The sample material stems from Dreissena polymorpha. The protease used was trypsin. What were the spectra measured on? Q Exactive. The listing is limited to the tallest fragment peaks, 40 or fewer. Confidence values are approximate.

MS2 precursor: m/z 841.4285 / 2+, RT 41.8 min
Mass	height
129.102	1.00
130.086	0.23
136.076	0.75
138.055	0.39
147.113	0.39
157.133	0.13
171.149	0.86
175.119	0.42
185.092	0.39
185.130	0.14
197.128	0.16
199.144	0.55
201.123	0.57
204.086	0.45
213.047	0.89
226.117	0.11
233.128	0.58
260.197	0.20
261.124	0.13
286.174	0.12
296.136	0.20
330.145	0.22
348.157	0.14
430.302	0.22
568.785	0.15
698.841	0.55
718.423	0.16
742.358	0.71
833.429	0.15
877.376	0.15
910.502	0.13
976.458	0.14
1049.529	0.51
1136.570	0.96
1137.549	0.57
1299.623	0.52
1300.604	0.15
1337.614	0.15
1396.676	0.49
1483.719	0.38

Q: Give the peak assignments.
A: y1 +K = 147.113, y2 +L = 260.197, y4 +GL = 430.302, y6 +C[+57.0215]K = 718.423, y9 +SED = 1049.529, y10 +S = 1136.570, y10^2 = 568.785, y11 +Y = 1299.623, y12 +P = 1396.676, y12^2 = 698.841, y13 +S = 1483.719, y13^2 = 742.358, b2 +VV = 199.144, b3 +S = 286.174, y1-18 = 129.102, y1-17 = 130.086, a2 = 171.149, int(SP) = 185.092, int(PY-28) = 233.128, int(PY) = 261.124, int(SPY-18) = 330.145, int(SPY) = 348.157, immonium Y = 136.076

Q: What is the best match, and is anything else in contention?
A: VVSPYSSEDC[+57.0215]KGLLK (prob. 99%)